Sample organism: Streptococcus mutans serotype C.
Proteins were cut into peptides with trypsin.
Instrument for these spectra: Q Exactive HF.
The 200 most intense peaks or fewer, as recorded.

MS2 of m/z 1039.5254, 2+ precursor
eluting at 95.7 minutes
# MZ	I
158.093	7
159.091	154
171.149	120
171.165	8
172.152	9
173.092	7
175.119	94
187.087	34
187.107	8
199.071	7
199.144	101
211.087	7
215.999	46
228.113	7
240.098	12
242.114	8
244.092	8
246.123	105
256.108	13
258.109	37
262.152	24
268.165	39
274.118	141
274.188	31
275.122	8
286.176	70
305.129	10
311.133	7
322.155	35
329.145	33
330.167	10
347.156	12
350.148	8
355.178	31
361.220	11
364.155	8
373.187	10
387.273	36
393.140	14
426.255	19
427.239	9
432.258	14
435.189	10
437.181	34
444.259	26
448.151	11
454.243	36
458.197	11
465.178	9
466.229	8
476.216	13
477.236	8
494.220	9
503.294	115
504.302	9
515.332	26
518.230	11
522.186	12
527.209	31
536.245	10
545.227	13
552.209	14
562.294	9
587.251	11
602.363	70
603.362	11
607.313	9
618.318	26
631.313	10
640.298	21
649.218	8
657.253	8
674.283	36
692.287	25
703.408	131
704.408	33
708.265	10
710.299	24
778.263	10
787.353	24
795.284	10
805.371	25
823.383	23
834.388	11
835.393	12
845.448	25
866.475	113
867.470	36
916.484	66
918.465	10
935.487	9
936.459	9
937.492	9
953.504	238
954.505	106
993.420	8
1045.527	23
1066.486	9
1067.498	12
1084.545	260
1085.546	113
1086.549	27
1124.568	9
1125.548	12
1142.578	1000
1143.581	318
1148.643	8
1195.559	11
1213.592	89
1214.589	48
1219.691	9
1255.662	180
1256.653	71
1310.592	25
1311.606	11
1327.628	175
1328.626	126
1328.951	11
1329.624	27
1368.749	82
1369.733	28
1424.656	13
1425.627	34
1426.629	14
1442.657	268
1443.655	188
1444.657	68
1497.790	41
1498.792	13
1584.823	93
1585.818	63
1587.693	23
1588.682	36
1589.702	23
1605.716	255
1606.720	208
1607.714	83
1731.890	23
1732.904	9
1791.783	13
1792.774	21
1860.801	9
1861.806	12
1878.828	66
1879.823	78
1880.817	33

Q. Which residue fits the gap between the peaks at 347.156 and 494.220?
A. They sit 147.064 apart, and that matches phenylalanine (F) (residue mass 147.068).

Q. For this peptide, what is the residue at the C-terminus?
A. Arginine (R)

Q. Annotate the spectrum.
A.
y1 +R	175.119
y2 +S	262.152
y3 +V	361.220
y4 +A	432.258
y5 +A	503.294
y6 +D	618.318
y8 +QV	845.448
y9 +A	916.484
y10 +E	1045.527
y11 +P	1142.578
y12 +L	1255.662
y13 +L	1368.749
y14 +E	1497.790
y15 +S	1584.823
y16 +F	1731.890
b4	347.156
b5 +F	494.220
b7 +SE	710.299
b8 +L	823.383
b9 +L	936.459
y1-NH3	158.093
y11-H2O	1124.568
y11-NH3	1125.548
b3-H2O	258.109
b4-H2O	329.145
b5-H2O	476.216
b7-H2O	692.287
b8-H2O	805.371
b9-H2O	918.465
a5	466.229
internal SEL	330.167
internal AFSE	435.189
internal FSEL	477.236
internal PEAQVD	640.298
y5 isotope	504.302
y11 isotope	1143.581
y14 isotope	1498.792
y15 isotope	1585.818
y16 isotope	1732.904

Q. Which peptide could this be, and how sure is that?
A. SSTAFSELLPEAQVDAAVSR (confidence 99%)
Apparently also in the isolation window: VVSWYDNEMSYTSQLVR, 2+, precursor 1038.99. Ions: b2 199.144, y2 274.188, b3 286.176, y3 387.273, y4 515.332, y5 602.363, y6 703.408, y7 866.475, y8 953.504, y9 1084.545, y10 1213.592, y11 1327.628, y12 1442.657, y13 1605.716, y15 1878.828